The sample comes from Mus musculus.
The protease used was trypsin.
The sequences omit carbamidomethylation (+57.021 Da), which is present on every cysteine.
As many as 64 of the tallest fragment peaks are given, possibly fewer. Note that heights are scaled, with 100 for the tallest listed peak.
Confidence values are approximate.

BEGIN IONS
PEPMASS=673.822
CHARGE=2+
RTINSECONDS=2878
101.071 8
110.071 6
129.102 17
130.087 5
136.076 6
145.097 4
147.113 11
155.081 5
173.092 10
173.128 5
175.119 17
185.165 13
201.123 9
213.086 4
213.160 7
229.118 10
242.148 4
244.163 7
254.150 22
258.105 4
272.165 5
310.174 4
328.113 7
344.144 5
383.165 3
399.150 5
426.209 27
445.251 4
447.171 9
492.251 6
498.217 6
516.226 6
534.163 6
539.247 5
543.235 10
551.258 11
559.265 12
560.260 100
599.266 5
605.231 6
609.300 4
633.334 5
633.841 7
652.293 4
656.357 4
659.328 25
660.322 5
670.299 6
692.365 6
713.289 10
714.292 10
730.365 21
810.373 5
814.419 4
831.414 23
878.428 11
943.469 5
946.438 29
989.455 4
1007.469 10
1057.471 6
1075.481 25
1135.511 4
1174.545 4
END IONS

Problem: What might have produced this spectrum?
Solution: ATVEDTAVPAGCR (secure)

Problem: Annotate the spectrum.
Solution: 145.097 is a2+, 155.081 is b2-H2O+, 173.092 is b2+, 173.128 is int TV-CO, 175.119 is y1+, 201.123 is int TV, 229.118 is int VE, 244.163 is a3+, 254.150 is b3-H2O+, 344.144 is int VED, 498.217 is b5-H2O+, 516.226 is b5+, 543.235 is y5-NH3+, 560.260 is y5+, 599.266 is b6-H2O+, 659.328 is y6+, 670.299 is b7-H2O+, 730.365 is y7+, 831.414 is y8+, 946.438 is y9+, 1057.471 is y10-H2O+, 1075.481 is y10+, 1174.545 is y11+
Probable second peptide in the scan: VLQEGETVTM(+15.99)PK (2+, m/z 674.35): 147.113 is y1+, 213.160 is b2+, 492.251 is y4+, 692.365 is y6+, 878.428 is y8+, 1007.469 is y9+